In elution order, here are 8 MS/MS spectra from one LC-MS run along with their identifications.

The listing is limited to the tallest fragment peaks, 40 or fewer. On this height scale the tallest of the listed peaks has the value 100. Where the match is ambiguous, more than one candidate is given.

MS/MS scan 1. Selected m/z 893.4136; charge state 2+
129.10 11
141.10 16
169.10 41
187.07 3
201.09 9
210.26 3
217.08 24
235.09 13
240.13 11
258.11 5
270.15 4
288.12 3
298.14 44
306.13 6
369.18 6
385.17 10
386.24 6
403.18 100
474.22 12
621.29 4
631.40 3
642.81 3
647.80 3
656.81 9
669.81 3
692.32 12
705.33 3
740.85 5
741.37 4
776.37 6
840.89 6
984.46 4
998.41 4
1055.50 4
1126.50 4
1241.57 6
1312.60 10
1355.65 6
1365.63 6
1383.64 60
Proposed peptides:
1) KEKPEEGGEAGEAAPAES [99%]
Monoisotopic mass: 1784.8065 Da
Fragment annotation: AP-CO internal (141.10), AP internal (169.10), EG internal (187.07), EA internal (201.09), y2-H2O (217.08), y2 (235.09), b2-H2O (240.13), GEA internal (258.11), y3-H2O (288.12), PAE internal (298.14), y3 (306.13), EAAP internal (369.18), y4-H2O (385.17), b3 (386.24), y4 (403.18), y5 (474.22), b12++ (621.29), b13-H2O++ (647.80), b13++ (656.81), b14++ (692.32), b15++ (740.85), b6 (741.37), b16++ (776.37), b17++ (840.89), b9 (984.46), b10 (1055.50), b12 (1241.57), b13 (1312.60), a14 (1355.65), b14-H2O (1365.63), b14 (1383.64)

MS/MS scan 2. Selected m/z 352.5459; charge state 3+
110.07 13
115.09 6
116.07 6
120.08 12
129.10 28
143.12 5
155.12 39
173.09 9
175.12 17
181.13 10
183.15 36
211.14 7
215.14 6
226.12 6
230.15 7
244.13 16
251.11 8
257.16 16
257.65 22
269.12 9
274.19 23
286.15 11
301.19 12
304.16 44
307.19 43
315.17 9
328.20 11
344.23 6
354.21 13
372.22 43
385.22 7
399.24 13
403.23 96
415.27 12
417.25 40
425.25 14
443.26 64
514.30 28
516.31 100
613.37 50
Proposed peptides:
1) KTAAAPIERV [99%]
Monoisotopic mass: 1054.6135 Da
Fragment annotation: TA internal (173.09), PI-CO internal (183.15), PI internal (211.14), TAA-H2O internal (226.12), b2 (230.15), TAA internal (244.13), y2-NH3 (257.16), y2 (274.19), ER internal (286.15), b3 (301.19), y5++ (307.19), TAAA internal (315.17), a4 (344.23), b4-H2O (354.21), b4 (372.22), y3-H2O (385.22), IER internal (399.24), y3 (403.23), a5 (415.27), b5-H2O (425.25), b5 (443.26), y4 (516.31), y5 (613.37)

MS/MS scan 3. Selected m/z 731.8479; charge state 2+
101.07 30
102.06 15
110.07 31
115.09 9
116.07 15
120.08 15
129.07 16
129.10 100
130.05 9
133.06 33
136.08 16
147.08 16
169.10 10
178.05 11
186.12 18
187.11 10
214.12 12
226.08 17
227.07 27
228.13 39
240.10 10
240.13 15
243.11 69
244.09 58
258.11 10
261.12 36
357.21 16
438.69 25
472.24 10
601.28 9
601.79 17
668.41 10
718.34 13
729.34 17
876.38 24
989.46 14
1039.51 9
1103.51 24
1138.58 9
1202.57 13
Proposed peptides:
1) KEVDEQM(+15.99)LNVQN [99%]
Monoisotopic mass: 1461.6770 Da
Fragment annotation: immonium Q (101.07), immonium E (102.06), y1 (133.06), b2-H2O (240.13), y2-H2O (243.11), y2-NH3 (244.09), y2 (261.12), b3 (357.21), b7++ (438.69), b4 (472.24), b5 (601.28), b10++ (601.79), b6 (729.34), b7 (876.38), b8 (989.46), b9-CH4SO (1039.51), b9 (1103.51), b10-CH4SO (1138.58), b10 (1202.57)

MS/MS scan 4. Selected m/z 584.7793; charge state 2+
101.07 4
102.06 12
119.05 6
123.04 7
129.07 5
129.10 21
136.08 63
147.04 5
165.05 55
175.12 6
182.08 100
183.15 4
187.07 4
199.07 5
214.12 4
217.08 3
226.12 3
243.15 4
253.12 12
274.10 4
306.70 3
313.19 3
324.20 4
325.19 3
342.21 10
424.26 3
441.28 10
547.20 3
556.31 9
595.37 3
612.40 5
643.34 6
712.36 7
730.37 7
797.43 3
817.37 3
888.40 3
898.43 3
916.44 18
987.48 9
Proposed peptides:
1) KNVVDSSEGAY [99%]
Monoisotopic mass: 1167.5408 Da
Fragment annotation: GA-CO internal (101.07), immonium E (102.06), GA internal (129.07), immonium Y (136.08), y1 (182.08), EG internal (187.07), SE-H2O internal (199.07), NV internal (214.12), SE internal (217.08), b2-NH3 (226.12), b2 (243.15), y2 (253.12), SEG internal (274.10), NVV internal (313.19), b3-H2O (324.20), b3-NH3 (325.19), b3 (342.21), b4-NH3 (424.26), b4 (441.28), b5 (556.31), b6 (643.34), b7-H2O (712.36), b7 (730.37), b9-H2O (898.43), b9 (916.44), b10 (987.48)

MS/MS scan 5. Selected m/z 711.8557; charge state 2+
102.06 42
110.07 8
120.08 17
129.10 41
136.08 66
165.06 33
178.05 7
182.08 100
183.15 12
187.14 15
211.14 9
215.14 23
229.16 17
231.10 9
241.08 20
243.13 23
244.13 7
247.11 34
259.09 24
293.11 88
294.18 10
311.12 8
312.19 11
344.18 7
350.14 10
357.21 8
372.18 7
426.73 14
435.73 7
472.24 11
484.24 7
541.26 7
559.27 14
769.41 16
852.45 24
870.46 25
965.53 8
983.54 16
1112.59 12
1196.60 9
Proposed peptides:
1) KDLDSPLTLEEY [99%]
Monoisotopic mass: 1421.6926 Da
Fragment annotation: immonium E (102.06), immonium Y (136.08), y1 (182.08), PL-CO internal (183.15), LT-CO internal (187.14), PL internal (211.14), LT internal (215.14), EE-CO internal (231.10), EE-H2O internal (241.08), LE internal (243.13), b2 (244.13), EE internal (259.09), y2-H2O (293.11), PLT-H2O internal (294.18), y2 (311.12), PLT internal (312.19), TLE internal (344.18), b3 (357.21), LEE internal (372.18), b8-H2O++ (426.73), b8++ (435.73), b4 (472.24), b5-H2O (541.26), b5 (559.27), b7 (769.41), b8-H2O (852.45), b8 (870.46), b9-H2O (965.53), b9 (983.54), b10 (1112.59)

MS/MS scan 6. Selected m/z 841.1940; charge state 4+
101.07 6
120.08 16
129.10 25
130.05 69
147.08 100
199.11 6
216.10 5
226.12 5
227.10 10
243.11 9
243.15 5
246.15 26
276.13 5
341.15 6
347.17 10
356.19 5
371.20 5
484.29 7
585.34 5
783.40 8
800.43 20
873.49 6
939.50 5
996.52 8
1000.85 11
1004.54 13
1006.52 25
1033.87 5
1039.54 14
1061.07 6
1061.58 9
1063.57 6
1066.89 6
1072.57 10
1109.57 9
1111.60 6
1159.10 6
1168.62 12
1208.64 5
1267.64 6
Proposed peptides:
1) KNQLTTNPENTIFDVKRIIGRNYADDVVQ [90%]
Monoisotopic mass: 3360.7426 Da
Fragment annotation: immonium Q (101.07), immonium F (120.08), y1-NH3 (130.05), y1 (147.08), PE-CO internal (199.11), TN internal (216.10), b2-NH3 (226.12), PE internal (227.10), NQ internal (243.11), b2 (243.15), y2 (246.15), NPE internal (341.15), NQL internal (356.19), b3 (371.20), b4 (484.29), b5 (585.34), b7-NH3 (783.40), b7 (800.43), y15++ (873.49), y17++ (1004.54), b26+++ (1006.52), b27+++ (1039.54), b28+++ (1072.57), y19++ (1111.60), y20++ (1168.62)

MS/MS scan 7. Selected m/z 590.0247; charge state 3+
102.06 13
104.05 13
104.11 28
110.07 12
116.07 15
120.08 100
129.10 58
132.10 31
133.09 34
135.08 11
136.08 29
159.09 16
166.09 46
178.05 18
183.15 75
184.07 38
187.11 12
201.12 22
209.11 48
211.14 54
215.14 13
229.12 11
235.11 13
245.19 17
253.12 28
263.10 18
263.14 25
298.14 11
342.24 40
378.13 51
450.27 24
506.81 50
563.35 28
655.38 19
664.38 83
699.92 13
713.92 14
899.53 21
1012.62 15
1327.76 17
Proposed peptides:
1) KITRGTIEILSDVPLI [90%]
Monoisotopic mass: 1767.0506 Da
Fragment annotation: immonium E (102.06), y1 (132.10), y2 (245.19), y3 (342.24), b8++ (450.27), b9++ (506.81), b10++ (563.35), b12-H2O++ (655.38), b12++ (664.38), b13++ (713.92), b8 (899.53), b9 (1012.62), b12 (1327.76)

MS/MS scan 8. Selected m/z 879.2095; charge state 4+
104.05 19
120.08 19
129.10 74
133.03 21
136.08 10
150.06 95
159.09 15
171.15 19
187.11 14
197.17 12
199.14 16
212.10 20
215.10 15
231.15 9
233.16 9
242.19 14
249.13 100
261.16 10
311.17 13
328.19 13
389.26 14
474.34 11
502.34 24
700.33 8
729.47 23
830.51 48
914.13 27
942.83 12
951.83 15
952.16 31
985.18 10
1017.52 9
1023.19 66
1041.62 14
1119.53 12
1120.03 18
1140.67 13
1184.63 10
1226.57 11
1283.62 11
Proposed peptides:
1) KLFIGGLTPNVTEDDLKGHFGQWGELVDVVVM [90%]
Monoisotopic mass: 3512.8014 Da
Fragment annotation: immonium M (104.05), immonium F (120.08), y1 (150.06), immonium W (159.09), VV-CO internal (171.15), VD-CO internal (187.11), VV internal (199.14), PN internal (212.10), VD internal (215.10), LF-CO internal (233.16), b2 (242.19), y2 (249.13), LF internal (261.16), PNV internal (311.17), LVD internal (328.19), b3 (389.26), a4 (474.34), b4 (502.34), b7 (729.47), b8 (830.51), b25+++ (914.13), b26+++ (951.83), b26+++ isotope (952.16), b28+++ (1023.19), b10 (1041.62), b11 (1140.67), b22++ (1184.63)

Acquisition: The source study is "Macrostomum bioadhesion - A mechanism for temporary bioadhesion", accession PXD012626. In terms of species, the sample is from Macrostomum lignano. The study identifies the proteins behind temporary adhesion in the flatworm Macrostomum lignano. Adhesive footprints from intact and tail-amputated worms, deglycosylated tail tissue, and lectin PNA pull-downs with blocked-lectin controls were analysed by LC-MS/MS after digestion with different proteases. Sample details: strain: DV1; material: tail tissue; extract: deglycosylated. Digestion: Lys-N. Spectra were acquired by HCD fragmentation; the instrument was Q Exactive.